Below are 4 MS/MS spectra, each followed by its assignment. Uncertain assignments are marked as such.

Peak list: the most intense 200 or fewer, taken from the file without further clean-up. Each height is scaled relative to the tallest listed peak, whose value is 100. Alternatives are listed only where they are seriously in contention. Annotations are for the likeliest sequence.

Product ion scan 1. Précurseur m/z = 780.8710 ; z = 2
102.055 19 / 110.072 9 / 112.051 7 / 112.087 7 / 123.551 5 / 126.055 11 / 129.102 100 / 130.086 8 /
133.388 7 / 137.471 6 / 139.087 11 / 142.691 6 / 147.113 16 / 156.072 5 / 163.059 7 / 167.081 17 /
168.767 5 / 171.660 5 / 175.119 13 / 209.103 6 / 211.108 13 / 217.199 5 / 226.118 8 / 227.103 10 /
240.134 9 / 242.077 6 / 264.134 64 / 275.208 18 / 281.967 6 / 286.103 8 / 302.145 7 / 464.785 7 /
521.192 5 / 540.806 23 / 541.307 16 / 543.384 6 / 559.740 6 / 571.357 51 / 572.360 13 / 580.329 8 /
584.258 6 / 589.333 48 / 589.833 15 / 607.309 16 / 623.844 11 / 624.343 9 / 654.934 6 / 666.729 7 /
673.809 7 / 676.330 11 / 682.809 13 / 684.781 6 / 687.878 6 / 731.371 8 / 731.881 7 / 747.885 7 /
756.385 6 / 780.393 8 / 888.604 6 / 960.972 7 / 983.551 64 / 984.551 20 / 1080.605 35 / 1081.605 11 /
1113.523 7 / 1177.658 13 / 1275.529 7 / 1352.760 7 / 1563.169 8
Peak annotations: -
Assignment: no confident match

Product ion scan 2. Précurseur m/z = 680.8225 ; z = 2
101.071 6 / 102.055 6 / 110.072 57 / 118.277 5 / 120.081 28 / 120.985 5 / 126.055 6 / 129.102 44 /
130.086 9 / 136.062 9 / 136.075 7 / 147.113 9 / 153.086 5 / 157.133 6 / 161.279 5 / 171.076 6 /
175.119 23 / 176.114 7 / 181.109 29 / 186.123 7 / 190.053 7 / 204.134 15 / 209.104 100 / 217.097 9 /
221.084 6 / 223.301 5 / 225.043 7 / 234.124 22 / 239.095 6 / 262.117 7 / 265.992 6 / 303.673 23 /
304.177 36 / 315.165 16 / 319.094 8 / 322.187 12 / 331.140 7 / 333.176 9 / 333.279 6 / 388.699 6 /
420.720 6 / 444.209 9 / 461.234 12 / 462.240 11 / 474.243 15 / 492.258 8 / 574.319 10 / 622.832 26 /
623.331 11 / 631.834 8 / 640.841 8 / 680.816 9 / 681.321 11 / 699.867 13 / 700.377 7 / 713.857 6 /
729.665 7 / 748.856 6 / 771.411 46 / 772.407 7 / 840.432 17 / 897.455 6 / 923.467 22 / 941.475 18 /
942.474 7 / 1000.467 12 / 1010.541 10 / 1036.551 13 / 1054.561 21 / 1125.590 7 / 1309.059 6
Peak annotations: y1 +R (175.12), y5 (474.24), y8 +PSL (771.41), b2 +HA (209.10), b3 +L (322.19), b8++ (444.21), y9-H3PO4 (840.43), y9-H3PO4++ (420.72), y10-H3PO4 (941.48), y11-H3PO4 (1054.56), b3-H2O (304.18), b5-H3PO4 (492.26), a2 (181.11), precursor-H3PO4++ (631.83), precursor++ (680.82), internal-SLGG (315.17), imm Q (101.07), imm H (110.07), precursor++ M+1 (681.32), y8 M+1 (772.41), y10-H3PO4 M+1 (942.47)
Assignment: HALTS(ph)PSLGGQGR
ID confidence: firm, 98%

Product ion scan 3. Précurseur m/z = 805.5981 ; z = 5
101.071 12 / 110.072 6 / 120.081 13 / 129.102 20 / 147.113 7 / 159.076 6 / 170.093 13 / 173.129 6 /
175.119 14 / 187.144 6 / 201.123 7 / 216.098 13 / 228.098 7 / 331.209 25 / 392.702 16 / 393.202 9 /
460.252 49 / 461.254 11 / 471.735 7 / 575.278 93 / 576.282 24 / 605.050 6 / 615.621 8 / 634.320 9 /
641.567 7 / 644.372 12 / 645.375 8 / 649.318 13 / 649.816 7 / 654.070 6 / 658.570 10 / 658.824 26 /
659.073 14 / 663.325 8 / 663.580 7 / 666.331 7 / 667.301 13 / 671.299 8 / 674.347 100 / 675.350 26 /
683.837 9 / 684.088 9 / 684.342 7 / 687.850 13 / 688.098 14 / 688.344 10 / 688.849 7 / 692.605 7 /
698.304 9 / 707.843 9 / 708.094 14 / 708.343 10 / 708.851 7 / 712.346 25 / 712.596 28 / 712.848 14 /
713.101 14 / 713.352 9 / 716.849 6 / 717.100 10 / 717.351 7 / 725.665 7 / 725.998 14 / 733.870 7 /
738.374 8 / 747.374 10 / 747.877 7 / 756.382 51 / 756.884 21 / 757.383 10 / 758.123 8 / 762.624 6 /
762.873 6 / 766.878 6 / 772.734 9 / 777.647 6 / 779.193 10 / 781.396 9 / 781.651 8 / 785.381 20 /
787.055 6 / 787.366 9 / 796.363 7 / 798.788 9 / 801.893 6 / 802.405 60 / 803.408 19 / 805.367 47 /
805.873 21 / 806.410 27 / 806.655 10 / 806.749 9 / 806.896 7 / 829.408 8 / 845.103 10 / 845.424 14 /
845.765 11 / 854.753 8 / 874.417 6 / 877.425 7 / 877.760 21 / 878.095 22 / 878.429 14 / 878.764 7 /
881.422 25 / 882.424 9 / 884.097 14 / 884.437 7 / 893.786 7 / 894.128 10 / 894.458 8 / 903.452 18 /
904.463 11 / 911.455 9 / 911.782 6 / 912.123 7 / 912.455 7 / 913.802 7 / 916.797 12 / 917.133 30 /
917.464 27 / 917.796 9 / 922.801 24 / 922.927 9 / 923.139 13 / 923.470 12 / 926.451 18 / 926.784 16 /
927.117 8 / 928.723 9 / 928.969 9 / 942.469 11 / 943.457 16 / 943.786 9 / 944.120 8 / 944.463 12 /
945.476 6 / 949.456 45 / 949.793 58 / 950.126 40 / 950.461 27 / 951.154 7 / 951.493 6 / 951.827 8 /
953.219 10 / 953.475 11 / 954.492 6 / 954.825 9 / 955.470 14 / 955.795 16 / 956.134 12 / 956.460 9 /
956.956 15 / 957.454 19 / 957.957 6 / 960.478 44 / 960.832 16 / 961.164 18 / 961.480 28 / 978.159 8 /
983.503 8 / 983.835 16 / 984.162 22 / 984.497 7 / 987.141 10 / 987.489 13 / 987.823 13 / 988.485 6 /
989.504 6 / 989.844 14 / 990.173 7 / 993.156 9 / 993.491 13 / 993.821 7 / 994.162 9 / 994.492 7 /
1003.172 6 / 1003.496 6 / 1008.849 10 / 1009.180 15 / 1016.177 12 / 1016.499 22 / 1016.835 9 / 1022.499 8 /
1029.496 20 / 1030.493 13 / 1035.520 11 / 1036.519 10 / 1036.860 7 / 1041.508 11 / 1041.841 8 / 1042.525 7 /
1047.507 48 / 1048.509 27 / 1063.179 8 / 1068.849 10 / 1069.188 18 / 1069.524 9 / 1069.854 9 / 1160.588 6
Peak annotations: -
Assignment: not identified

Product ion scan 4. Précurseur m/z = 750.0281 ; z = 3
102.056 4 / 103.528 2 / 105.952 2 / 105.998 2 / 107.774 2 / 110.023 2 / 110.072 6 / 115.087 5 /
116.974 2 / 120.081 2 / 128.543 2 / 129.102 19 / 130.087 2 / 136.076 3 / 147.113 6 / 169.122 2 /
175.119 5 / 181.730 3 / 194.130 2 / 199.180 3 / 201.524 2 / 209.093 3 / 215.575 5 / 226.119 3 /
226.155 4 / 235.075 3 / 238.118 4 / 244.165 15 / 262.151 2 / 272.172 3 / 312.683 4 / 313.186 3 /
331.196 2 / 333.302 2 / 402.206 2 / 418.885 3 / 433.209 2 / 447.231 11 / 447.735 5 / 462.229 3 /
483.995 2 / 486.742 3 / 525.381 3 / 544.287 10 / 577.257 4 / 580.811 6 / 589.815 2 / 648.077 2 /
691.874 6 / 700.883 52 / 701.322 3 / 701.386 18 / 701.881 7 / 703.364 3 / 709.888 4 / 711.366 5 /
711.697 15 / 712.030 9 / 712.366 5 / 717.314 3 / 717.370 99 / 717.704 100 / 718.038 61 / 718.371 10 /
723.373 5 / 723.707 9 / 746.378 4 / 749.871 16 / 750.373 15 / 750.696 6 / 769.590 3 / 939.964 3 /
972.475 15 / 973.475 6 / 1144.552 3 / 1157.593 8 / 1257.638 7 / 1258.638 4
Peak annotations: -
Assignment: no peptide assigned

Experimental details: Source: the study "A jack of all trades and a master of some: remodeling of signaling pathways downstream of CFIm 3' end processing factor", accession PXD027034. The material is from Homo sapiens. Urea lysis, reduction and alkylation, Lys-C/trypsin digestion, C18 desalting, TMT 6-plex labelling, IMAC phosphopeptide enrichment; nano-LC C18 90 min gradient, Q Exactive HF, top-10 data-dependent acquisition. MS/MS acquired on Q Exactive HF.